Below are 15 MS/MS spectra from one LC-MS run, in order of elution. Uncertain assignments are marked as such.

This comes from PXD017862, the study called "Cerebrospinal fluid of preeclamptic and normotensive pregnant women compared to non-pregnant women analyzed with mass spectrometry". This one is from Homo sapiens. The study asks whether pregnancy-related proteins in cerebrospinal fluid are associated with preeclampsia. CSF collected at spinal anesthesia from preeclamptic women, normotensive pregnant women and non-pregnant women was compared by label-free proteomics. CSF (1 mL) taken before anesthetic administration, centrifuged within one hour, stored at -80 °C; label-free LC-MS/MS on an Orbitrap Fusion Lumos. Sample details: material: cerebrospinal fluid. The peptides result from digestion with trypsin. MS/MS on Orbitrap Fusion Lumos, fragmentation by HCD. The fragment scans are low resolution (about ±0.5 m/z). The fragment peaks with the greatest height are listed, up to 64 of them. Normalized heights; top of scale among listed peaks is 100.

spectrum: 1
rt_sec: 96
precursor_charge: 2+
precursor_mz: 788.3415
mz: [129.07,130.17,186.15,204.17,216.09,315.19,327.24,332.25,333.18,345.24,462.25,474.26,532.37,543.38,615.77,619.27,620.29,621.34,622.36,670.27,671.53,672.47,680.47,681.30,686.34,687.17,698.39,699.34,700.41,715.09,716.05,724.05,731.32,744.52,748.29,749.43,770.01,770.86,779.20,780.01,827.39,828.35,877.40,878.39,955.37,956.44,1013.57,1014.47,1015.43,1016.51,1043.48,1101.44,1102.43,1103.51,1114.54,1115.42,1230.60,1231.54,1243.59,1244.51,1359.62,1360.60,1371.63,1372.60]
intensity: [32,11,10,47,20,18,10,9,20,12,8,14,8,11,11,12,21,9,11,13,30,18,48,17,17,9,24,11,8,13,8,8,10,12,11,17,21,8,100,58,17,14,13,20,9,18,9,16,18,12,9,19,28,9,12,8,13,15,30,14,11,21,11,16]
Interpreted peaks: y2+ = 204.17 | y3+ = 333.18 | y4+ = 462.25 | y6+ = 620.29 | y7+ = 749.43 | y8+ = 878.39 | y9+ = 1015.43 | y10+ = 1102.43 | y11+ = 1231.54 | y12+ = 1360.60 | b2+ = 216.09 | b3+ = 345.24 | b4+ = 474.26 | b6+ = 698.39 | b7+ = 827.39 | b8+ = 956.44 | b9+ = 1043.48 | b10+ = 1114.54 | b11+ = 1243.59 | b12+ = 1372.60 | y1-H2O+ = 129.07 | y2-H2O+ = 186.15 | y3-H2O+ = 315.19 | y7-H2O+ = 731.32 | b3-H2O+ = 327.24 | a6+ = 670.27 | b6-H2O+ or y12++ = 680.47 | p-H2O++ = 779.20 | y6+ 13C = 621.34 | b6+ 13C = 699.34 | y9+ 13C = 1016.51 | y10+ 13C = 1103.51 | b10+ 13C = 1115.42 | b11+ 13C = 1244.51
First choice: SKEESHEQ(deam)SAEQ(deam)GK (moderate)
Precursor neutral mass: 1574.668 Da

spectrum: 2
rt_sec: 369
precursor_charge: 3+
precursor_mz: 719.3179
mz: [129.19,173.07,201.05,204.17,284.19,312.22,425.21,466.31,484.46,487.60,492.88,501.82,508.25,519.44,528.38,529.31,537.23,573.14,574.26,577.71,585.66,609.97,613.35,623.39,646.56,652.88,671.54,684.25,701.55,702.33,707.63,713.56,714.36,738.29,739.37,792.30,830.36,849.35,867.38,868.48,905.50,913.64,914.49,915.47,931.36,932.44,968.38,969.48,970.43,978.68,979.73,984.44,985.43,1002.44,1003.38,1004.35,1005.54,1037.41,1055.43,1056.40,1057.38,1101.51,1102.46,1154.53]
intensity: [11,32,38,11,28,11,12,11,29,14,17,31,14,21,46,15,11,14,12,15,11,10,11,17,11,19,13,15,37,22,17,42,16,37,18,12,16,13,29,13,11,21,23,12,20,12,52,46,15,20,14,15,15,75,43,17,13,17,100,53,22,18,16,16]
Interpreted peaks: y2+ = 284.19 | y4+ = 508.25 | y5+ = 623.39 | y6+ = 738.29 | y7+ = 867.38 | y8+ = 968.38 | y9+ = 1055.43 | y9++ = 528.38 | y10+ = 1154.53 | y10++ = 577.71 | y11++ = 613.35 | y14++ = 792.30 | y17++ = 978.68 | y17+++ = 652.88 | b2+ = 201.05 | b5+ = 573.14 | b7+ = 830.36 | b8+ = 931.36 | b8++ = 466.31 | b9+ = 1002.44 | b9++ = 501.82 | b10+ = 1101.51 | y7-H2O+ = 849.35 | y9-H2O+ = 1037.41 | b6-NH3+ = 684.25 | b9-H2O+ = 984.44 | b9-H2O++ = 492.88 | a2+ = 173.07 | y5++ or b3-H2O+ = 312.22 | p-H2O+++ = 713.56 | y6+ 13C = 739.37 | b8+ 13C = 932.44 | b9+ 13C = 1003.38 | y9+ 13C = 1056.40
First choice: AEENEKETAVSTEDDSHHK (very strong)
Precursor neutral mass: 2154.932 Da
Residues whose order the peaks leave open: A1-E2, E3-E5, K6-E7, S16-H17, H18-K19

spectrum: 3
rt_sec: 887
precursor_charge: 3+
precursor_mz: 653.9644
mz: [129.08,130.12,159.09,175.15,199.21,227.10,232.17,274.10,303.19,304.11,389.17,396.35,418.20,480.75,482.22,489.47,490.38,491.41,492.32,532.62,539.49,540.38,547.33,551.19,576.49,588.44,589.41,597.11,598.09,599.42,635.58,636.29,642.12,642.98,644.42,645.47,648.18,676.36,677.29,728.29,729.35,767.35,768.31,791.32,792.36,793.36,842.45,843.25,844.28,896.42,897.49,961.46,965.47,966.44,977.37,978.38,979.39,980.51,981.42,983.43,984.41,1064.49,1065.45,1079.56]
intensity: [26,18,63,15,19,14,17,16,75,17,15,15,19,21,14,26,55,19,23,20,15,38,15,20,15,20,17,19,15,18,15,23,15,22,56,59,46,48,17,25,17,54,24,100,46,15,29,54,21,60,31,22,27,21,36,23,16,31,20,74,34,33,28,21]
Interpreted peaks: y1+ = 175.15 | y2+ = 303.19 | y3+ = 418.20 | y4+ = 547.33 | y4++ = 274.10 | y5+ = 676.36 | y6+ = 791.32 | y6++ = 396.35 | y7+ = 977.37 | y8+ = 1064.49 | y8++ = 532.62 | y9++ = 597.11 | b5+ = 551.19 | b7+ = 767.35 | b9+ = 983.43 | b9++ = 492.32 | b11++ = 642.98 | y9-H2O++ = 588.44 | b10-H2O++ = 576.49 | b8+ or y14++ = 896.42 | p-H2O+++ = 648.18 | imm. W = 159.09 | y5+ 13C = 677.29 | b7+ 13C = 768.31 | y6+ 13C = 792.36 | y7+ 13C = 978.38 | b9+ 13C = 984.41 | y8+ 13C = 1065.45
First choice: APRPQ(deam)SEESWDEEDKR (strong)
Precursor neutral mass: 1958.871 Da
Residues whose order the peaks leave open: A1-Q5, S6-E7

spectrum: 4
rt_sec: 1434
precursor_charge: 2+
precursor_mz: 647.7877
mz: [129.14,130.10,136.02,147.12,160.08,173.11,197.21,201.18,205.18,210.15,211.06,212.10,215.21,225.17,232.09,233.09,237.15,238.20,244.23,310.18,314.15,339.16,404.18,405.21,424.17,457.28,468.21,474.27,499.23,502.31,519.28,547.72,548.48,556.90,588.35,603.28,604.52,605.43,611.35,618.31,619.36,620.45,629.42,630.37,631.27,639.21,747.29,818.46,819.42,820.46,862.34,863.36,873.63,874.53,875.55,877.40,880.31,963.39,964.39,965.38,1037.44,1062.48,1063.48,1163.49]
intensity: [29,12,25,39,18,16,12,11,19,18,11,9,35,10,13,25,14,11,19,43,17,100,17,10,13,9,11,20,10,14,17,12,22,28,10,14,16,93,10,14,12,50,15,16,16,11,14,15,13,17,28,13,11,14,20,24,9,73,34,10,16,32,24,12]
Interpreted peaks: y1+ = 147.12 | y2+ = 244.23 | y3+ = 404.18 | y4+ = 519.28 | y5+ = 618.31 | y6+ = 747.29 | y7+ = 862.34 | y8+ = 963.39 | y9+ = 1062.48 | y10+ = 1163.49 | b2+ = 233.09 | y1-H2O+ = 129.14 | b2-H2O+ = 215.21 | b3-H2O+ = 314.15 | a2+ = 205.18 | y7+ 13C = 863.36 | y8+ 13C = 964.39 | y9+ 13C = 1063.48
First choice: MTVTDQ(deam)VN(deam)C(cam)PK (very strong)
Precursor neutral mass: 1293.561 Da
Residues whose order the peaks leave open: none

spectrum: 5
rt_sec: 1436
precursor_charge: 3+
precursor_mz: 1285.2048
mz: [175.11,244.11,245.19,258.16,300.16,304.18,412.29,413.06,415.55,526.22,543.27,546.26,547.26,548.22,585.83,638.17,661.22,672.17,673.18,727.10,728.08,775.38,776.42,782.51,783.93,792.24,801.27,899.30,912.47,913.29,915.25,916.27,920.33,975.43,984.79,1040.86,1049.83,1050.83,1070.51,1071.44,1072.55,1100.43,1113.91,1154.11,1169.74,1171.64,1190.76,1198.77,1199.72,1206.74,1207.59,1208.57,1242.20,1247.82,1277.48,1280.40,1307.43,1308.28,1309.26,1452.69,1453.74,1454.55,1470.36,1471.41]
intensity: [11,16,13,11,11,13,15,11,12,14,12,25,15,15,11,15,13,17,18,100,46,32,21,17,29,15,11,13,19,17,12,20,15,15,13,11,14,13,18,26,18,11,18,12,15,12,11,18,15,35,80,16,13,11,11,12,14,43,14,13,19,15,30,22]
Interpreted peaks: y1+ = 175.11 | y2+ = 304.18 | y4+ = 546.26 | y5+ = 661.22 | y9+ = 1071.44 | y10++ = 585.83 | y13+ = 1453.74 | y17++ = 984.79 | y18++ = 1049.83 | y19++ = 1113.91 | y21++ = 1206.74 | y23++ = 1307.43 | b2+ = 244.11 | b5+ = 543.27 | b6+ = 672.17 | b8+ = 915.25 | b23++ = 1277.48 | b5-NH3+ = 526.22 | y9+ 13C = 1072.55 | y13+ 13C = 1454.55
First choice: DQGNQEQDPNISNGEEEEEKEPGEVGTHN(deam)DNQER isolated at M+1 (moderate) / DQGNQEQ(deam)DPNISNGEEEEEKEPGEVGTHN(deam)DNQER (very weak)
Precursor neutral mass: 3852.593 Da (M+1 peak)

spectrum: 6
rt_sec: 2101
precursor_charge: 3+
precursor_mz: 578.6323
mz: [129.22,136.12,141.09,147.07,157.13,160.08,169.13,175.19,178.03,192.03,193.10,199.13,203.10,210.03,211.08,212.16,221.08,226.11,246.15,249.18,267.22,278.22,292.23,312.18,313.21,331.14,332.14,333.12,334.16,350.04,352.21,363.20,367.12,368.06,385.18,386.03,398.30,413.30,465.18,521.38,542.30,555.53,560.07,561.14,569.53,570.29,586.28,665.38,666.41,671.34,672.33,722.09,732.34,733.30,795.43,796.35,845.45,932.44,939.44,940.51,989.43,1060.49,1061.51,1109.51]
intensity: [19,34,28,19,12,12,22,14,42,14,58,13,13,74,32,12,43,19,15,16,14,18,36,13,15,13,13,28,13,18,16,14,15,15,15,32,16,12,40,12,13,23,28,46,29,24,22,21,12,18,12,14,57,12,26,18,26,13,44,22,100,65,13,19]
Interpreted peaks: y1+ = 147.07 | y5+ = 561.14 | y11+ = 1109.51 | y11++ = 555.53 | y13++ = 665.38 | y14++ = 722.09 | b2+ = 221.08 | b3+ = 292.23 | a2+ = 193.10 | b2-H2O+ or b4++ = 203.10 | b8++ or y7++ = 398.30 | y7+ or b8+ = 795.43 | y9+ or b10+ = 939.44 | imm. Y = 136.12
First choice: GYAIGYGIGSPHAQ(deam)TIK (strong)
Precursor neutral mass: 1732.875 Da
Residues whose order the peaks leave open: G1-Y2, G5-Y6, G7-H12, A13-I16

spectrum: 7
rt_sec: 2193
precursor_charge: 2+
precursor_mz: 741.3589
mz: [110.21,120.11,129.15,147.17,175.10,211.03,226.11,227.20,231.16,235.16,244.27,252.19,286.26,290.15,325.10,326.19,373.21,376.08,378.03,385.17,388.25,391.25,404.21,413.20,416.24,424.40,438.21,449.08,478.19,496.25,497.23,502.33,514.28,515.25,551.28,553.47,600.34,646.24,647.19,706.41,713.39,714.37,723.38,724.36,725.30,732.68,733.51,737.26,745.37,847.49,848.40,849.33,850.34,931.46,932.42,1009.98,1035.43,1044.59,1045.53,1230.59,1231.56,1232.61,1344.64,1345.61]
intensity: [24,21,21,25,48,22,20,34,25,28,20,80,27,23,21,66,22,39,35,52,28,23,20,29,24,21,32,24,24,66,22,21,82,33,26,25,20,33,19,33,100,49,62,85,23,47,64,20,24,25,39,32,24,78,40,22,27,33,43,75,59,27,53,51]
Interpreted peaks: y1+ = 175.10 | y2+ = 290.15 | y3+ = 404.21 | y5+ = 646.24 | y6+ = 745.37 | y6++ = 373.21 | y7+ = 931.46 | y8+ = 1044.59 | y10+ = 1230.59 | y11+ = 1344.64 | b2+ = 252.19 | b4+ = 438.21 | b5+ = 551.28 | b6+ = 737.26 | b2-NH3+ = 235.16 | p-H2O++ = 732.68 | y7+ 13C = 932.42 | y10+ 13C = 1231.56 | y11+ 13C = 1345.61
First choice: HNGQ(deam)IWVLENDR (strong)
Precursor neutral mass: 1480.703 Da
Residues whose order the peaks leave open: G3-Q4, L8-E9

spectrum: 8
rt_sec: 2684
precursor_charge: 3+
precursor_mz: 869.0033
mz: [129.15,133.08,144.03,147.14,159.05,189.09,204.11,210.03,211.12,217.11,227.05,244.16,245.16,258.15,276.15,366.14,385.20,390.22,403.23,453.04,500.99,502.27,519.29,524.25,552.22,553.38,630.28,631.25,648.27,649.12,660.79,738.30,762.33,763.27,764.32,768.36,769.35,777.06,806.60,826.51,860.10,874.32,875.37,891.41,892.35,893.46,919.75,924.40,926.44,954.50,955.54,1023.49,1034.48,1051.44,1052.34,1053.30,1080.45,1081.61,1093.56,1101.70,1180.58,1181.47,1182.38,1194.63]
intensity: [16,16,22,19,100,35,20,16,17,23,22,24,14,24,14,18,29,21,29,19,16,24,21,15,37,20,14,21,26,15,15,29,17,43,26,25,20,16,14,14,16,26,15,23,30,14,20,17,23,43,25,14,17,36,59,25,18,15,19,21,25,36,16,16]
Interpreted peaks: y1+ = 147.14 | y2+ = 276.15 | y3+ = 390.22 | y4+ = 519.29 | y5+ = 648.27 | y6+ = 763.27 | y7+ = 892.35 | y9+ = 1181.47 | y13++ = 826.51 | b2+ = 217.11 | b3+ = 403.23 | b4+ = 502.27 | b5+ = 631.25 | b6+ = 768.36 | b7+ = 954.50 | b8+ = 1051.44 | b9+ = 1180.58 | y1-H2O+ = 129.15 | y2-H2O+ = 258.15 | y5-H2O+ = 630.28 | a2+ = 189.09 | a7+ = 926.44 | a8+ = 1023.49 | y8+ or y16++ = 1052.34 | imm. W = 159.05 | y6+ 13C = 764.32 | y7+ 13C = 893.46 | b7+ 13C = 955.54 | y9+ 13C = 1182.38
First choice: DTWVEHWPEEDEC(cam)Q(deam)DEENQ(deam)K (moderate)
Precursor neutral mass: 2603.988 Da

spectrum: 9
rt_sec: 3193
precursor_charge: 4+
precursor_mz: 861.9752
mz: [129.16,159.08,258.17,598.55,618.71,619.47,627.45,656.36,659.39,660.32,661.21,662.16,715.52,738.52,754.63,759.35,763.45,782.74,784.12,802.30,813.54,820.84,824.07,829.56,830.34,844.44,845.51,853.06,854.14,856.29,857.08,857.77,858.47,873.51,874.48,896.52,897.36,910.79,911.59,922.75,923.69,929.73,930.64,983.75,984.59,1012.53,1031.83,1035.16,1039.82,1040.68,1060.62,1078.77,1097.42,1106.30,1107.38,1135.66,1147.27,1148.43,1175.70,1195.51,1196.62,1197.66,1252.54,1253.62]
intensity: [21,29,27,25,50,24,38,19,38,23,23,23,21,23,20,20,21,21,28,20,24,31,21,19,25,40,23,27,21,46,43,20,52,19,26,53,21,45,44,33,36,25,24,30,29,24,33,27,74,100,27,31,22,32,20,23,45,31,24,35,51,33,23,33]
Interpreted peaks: y7+ = 759.35 | y8+ = 874.48 | y17++ = 922.75 | y19++ = 1039.82 | y21++ = 1147.27 | y22++ = 1196.62 | y30+++ = 1106.30 | b6+ = 715.52 | b11++ = 627.45 | b18++ = 1031.83 | b21+++ = 782.74 | b24+++ = 896.52 | y2-H2O+ = 258.17 | b10-NH3+ = 1135.66 | b2++ or y1-H2O+ = 129.16 | b11+ or y23++ = 1253.62
First choice: KKTDELPQLVTLPHPNLHGPEILDVPSTVQ(deam)K (weak) / KKTDELPQLVTLPHPN(deam)LHGPEILDVPSTVQK (very weak)
Precursor neutral mass: 3443.872 Da

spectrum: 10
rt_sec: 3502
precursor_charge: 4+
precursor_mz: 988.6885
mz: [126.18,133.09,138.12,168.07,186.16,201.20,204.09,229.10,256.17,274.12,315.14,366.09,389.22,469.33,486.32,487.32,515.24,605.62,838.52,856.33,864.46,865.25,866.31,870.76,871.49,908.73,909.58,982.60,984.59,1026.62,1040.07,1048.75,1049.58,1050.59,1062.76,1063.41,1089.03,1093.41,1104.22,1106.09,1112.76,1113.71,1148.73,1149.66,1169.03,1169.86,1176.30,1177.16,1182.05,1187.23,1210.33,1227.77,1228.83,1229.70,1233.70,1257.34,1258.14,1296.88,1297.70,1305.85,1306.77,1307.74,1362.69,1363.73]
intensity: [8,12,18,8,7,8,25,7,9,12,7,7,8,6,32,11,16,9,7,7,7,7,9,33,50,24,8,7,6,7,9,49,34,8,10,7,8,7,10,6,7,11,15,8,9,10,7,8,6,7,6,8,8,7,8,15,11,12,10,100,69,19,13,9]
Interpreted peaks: y4+ = 486.32 | y8+ = 866.31 | y9+ = 1026.62 | y18++ = 1048.75 | y20++ = 1148.73 | y22++ = 1257.34 | y23++ = 1305.85 | y23+++ = 870.76 | y24+++ = 908.73 | b2+ = 229.10 | b7+ = 856.33 | y4-NH3+ = 469.33 | y18-H2O++ = 1040.07 | y19-H2O++ = 1104.22 | a2+ = 201.20 | y4+ 13C = 487.32
First choice: DLC(cam)GC(cam)YSVSSVLPGC(cam)AQPWN(deam)HGETFTC(cam)TAAHPELK isolated at M+1 (moderate) / DLC(cam)GC(cam)YSVSSVLPGC(cam)AQ(deam)PWNHGETFTC(cam)TAAHPELK isolated at M+1 (very weak)
Precursor neutral mass: 3950.725 Da (M+1 peak)

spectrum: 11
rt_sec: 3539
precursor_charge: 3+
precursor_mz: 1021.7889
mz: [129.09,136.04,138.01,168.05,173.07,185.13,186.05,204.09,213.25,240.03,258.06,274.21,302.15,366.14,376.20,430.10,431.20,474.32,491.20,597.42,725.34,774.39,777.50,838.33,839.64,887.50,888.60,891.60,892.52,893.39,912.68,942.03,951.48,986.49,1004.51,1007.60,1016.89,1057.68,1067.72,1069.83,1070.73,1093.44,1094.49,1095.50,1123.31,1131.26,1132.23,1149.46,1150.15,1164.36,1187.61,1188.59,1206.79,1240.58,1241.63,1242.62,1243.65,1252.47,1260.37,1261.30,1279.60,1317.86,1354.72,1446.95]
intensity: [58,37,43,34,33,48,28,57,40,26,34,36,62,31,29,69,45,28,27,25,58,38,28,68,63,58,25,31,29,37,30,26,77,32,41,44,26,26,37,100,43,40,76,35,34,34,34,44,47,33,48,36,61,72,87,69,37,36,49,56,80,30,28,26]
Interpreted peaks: y4+ = 474.32 | y7+ = 777.50 | y9+ = 1007.60 | y10+ = 1094.49 | y11+ = 1241.63 | y12+ = 1354.72 | y18++ = 1067.72 | y19++ = 1132.23 | b2+ = 173.07 | b3+ = 302.15 | b4+ = 430.10 | y1-H2O+ = 129.09 | a3+ = 274.21 | imm. Y = 136.04 | y10+ 13C = 1095.50 | y11+ 13C = 1242.62
First choice: DGEQIEQEEDDEKYIFSDDSSQ(deam)LTIK isolated at M+1 (strong)
Precursor neutral mass: 3062.345 Da (M+1 peak)
Residues whose order the peaks leave open: D1-G2, I5-Q7, E9-Y14, S20-Q22, L23-K26

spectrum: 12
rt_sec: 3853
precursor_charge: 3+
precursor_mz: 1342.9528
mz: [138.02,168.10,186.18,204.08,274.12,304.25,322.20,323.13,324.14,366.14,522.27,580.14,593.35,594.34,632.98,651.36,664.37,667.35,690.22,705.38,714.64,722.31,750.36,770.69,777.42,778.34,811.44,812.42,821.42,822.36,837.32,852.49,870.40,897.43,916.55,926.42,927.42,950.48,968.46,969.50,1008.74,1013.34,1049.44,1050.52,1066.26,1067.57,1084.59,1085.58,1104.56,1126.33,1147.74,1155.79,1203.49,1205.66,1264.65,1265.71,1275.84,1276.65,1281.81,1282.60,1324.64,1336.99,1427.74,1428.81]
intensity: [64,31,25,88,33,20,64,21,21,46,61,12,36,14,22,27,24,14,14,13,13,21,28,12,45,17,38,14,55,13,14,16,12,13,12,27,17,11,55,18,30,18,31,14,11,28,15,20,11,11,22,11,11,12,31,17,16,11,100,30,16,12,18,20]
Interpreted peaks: y7+ = 777.42 | y10+ = 1049.44 | y12+ = 1264.65 | y12++ = 632.98 | y13+ = 1427.74 | y13++ = 714.64 | y19++ = 1066.26 | y20++ = 1147.74 | b8+ = 916.55 | y2-H2O+ or b3-H2O+ = 304.25 | y2+ or b3+ = 322.20 | y18++ or y27+++ = 1008.74 | p-H2O+++ = 1336.99 | y7+ 13C = 778.34 | y10+ 13C = 1050.52 | y12+ 13C = 1265.71
First choice: SPHWGSTYSVSVVETDYDQYALLYSQGSKGPGEDFR isolated at M+1 (moderate) / SPHWGSTYSVSVVETDYDQ(deam)YALLYSQGSKGPGEDFR (very weak)
Precursor neutral mass: 4025.837 Da (M+1 peak)

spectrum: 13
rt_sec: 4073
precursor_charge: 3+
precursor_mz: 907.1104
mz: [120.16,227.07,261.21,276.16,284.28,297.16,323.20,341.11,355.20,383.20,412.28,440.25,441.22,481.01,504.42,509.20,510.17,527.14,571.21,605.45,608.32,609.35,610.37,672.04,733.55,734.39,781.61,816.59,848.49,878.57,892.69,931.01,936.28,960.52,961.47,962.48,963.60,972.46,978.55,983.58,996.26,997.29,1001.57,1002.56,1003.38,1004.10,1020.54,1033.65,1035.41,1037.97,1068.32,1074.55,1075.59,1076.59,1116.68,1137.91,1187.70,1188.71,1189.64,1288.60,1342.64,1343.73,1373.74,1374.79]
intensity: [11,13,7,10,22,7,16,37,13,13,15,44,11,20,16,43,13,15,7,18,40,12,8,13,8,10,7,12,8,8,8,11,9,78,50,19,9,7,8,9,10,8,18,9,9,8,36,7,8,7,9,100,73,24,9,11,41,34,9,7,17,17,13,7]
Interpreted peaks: y5+ = 605.45 | y6+ = 734.39 | y8+ = 960.52 | y8++ = 481.01 | y10+ = 1116.68 | y12+ = 1342.64 | y12++ = 672.04 | b5+ = 412.28 | b10+ = 1001.57 | b10-H2O+ = 983.58 | imm. F = 120.16 | y8+ 13C = 961.47 | b10+ 13C = 1002.56 | y12+ 13C = 1343.73
First choice: GAGPESEPYIFQTPEGVPEQ(deam)PTFLK (moderate)
Precursor neutral mass: 2718.309 Da

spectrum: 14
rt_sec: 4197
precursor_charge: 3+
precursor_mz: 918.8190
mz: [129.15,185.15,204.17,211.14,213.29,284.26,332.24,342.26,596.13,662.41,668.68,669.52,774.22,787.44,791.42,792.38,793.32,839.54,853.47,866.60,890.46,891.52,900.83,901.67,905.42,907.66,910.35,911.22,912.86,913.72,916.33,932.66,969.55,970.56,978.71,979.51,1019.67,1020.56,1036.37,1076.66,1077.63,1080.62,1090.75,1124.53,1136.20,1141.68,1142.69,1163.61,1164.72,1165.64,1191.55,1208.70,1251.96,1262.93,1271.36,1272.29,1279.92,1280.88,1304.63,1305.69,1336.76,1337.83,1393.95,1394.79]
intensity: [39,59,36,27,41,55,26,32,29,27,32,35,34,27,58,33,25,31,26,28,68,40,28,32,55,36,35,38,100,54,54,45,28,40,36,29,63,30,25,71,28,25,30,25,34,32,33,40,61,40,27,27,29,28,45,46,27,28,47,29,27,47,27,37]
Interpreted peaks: y2+ = 204.17 | y3+ = 332.24 | y6+ = 662.41 | y7+ = 791.42 | y8+ = 890.46 | y9+ = 1076.66 | y11+ = 1304.63 | y13++ = 774.22 | y22++ = 1271.36 | b2+ = 213.29 | b12+ = 1336.76 | b12++ = 668.68 | b15++ = 839.54 | b16++ = 932.66 | y1-H2O+ = 129.15 | a2+ = 185.15 | p-H2O+++ = 912.86 | y7+ 13C = 792.38 | y8+ 13C = 891.52 | y9+ 13C = 1077.63 | y11+ 13C = 1305.69
First choice: VLTGNPRLDLQEINNWVQ(deam)AQMKGK isolated at M+1 (moderate)
Precursor neutral mass: 2753.435 Da (M+1 peak)

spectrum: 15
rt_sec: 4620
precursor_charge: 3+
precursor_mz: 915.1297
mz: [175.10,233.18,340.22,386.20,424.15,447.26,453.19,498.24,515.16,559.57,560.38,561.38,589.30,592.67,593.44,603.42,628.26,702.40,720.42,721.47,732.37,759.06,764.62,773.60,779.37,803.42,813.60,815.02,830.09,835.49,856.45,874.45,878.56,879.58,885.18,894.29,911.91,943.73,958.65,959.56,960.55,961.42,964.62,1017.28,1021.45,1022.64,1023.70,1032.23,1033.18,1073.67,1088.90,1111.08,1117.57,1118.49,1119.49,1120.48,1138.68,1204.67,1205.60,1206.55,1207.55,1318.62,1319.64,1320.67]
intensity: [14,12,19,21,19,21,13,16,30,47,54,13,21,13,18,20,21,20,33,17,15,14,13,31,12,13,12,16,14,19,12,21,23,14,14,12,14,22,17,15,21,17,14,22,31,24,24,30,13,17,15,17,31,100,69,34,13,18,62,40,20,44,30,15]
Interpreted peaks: no assignments
First choice: unassigned
Precursor neutral mass: 2742.367 Da